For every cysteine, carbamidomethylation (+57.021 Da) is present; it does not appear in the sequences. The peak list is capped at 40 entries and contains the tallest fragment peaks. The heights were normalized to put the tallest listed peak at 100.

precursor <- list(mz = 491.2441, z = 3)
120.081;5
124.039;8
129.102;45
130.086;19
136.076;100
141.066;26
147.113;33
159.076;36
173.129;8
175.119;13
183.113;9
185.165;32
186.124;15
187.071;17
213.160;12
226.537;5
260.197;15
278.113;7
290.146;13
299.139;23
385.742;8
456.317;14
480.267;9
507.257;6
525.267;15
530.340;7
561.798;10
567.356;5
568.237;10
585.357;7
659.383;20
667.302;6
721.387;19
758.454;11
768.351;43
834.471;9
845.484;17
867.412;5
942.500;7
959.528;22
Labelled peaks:
mz,ion
147.113,y1 +K
530.340,y4 +NLR
659.383,y5 +E
758.454,y6 +V
845.484,y7 +S
959.528,y8 +N
480.267,y8^2
561.798,y9^2 +Y
187.071,b2 +GE
129.102,y1-H2O
130.086,y1-NH3
942.500,y8-NH3
159.076,a2
278.113,YN internal
136.076,imm. Y
Leading candidate: GEYYNSVENLRK
Confidence in the match: near certain, 99%
Other candidates: none
Formula: C64H98N18O22
Theoretical neutral mass: 1470.7103 Da
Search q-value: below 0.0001
Protein: NADH:ubiquinone oxidoreductase, NADH-binding (51 kD) subunit (Ferpe_1116, H9UCH4)
Position in protein: 228-239
Measured neutral mass: 1470.710 Da
Order taken from the database: G1-E2, N9-R11

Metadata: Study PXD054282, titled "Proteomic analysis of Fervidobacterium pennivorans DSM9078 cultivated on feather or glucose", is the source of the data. Sample from Fervidobacterium pennivorans DSM 9078. Proteolytic enzyme: trypsin. Run on Orbitrap Exploris 480.